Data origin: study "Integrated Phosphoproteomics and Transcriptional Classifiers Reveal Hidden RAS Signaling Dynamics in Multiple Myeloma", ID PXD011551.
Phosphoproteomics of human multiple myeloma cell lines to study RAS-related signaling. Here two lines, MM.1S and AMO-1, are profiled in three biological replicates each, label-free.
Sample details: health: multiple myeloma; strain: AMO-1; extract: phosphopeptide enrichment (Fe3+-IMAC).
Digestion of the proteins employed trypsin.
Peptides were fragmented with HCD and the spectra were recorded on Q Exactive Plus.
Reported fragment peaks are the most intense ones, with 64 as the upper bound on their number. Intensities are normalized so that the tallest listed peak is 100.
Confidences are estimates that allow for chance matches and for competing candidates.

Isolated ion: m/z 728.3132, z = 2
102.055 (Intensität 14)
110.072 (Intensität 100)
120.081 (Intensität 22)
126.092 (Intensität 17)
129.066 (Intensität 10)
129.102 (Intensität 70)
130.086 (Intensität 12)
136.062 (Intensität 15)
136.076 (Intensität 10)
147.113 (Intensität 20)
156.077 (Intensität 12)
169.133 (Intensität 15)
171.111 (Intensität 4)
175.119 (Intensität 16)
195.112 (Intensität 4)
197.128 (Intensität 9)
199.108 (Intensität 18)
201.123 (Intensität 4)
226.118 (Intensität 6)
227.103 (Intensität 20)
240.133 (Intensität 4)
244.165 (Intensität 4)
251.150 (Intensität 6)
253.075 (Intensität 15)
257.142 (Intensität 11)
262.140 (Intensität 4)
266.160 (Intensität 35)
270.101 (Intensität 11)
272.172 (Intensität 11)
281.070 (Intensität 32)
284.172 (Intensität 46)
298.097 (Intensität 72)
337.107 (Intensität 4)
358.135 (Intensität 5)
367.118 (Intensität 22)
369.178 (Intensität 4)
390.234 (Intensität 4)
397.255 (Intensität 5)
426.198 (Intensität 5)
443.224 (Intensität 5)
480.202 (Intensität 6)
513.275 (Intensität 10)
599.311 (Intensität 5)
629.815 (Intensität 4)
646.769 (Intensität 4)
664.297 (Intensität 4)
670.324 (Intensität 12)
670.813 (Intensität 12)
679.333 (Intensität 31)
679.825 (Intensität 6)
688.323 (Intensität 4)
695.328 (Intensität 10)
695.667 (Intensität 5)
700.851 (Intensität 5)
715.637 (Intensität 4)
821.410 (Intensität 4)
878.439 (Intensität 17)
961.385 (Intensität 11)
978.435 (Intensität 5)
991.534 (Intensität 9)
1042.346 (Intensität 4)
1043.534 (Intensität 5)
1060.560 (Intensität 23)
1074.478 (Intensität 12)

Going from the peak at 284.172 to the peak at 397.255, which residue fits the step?
The gap equals 113.083 and corresponds to leucine or isoleucine (L/I), which has a residue mass of 113.084.

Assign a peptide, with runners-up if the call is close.
C[Carbamidomethyl]HS[Phospho]LGYNFIHK, 0.99

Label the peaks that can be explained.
{"y1": 147.113, "y2": 284.172, "y3": 397.255, "y8": 991.534, "b2": 298.097, "y1-H2O": 129.102, "y1-NH3": 130.086, "y2-H2O": 266.160, "y9-H3PO4": 1060.560, "y10-H3PO4^2": 599.311, "b3-H3PO4": 367.118, "b4-H3PO4": 480.202, "b8-NH3": 1042.346, "b9-H3PO4": 1074.478, "a2": 270.101, "precursor-H3PO4^2": 679.333, "internal LG": 171.111, "internal IH": 251.150, "H immonium": 110.072, "F immonium": 120.081, "Y immonium": 136.076}